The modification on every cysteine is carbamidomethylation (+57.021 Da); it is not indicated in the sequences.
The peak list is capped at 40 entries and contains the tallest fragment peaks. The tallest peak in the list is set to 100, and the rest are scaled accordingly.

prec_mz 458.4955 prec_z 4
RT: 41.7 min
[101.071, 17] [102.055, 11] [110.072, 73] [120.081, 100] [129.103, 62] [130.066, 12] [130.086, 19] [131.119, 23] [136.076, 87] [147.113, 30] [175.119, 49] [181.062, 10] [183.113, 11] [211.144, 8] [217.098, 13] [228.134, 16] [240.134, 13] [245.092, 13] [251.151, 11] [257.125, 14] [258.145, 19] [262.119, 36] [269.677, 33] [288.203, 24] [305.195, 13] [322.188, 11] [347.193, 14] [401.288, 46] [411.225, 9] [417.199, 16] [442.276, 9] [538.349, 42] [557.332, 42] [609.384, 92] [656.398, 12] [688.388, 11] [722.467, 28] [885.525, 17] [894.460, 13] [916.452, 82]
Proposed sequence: IQDGM[Oxidation]KEQYLAHIIR
Chance of being right: 99%
Precursor mass error: +3.9 ppm; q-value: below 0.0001; Measured neutral mass: 1829.953 Da
What each peak is:
- 175.119: y1
- 288.203: y2
- 401.288: y3
- 538.349: y4
- 269.677: y4^2
- 609.384: y5
- 305.195: y5^2
- 722.467: y6
- 885.525: y7
- 240.134: KE-H2O internal
- 251.151: HI internal
- 258.145: KE internal
- 322.188: LAH internal
- 101.071: imm. Q
- 102.055: imm. E
- 110.072: imm. H
- 136.076: imm. Y

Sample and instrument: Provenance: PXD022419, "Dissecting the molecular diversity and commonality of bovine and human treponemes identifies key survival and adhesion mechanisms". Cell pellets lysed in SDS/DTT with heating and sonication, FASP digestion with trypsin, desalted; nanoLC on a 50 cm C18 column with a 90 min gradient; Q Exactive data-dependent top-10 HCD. Recorded for this sample: material: cell pellet. Enzymatic digestion was performed using trypsin. These spectra were measured on Q Exactive.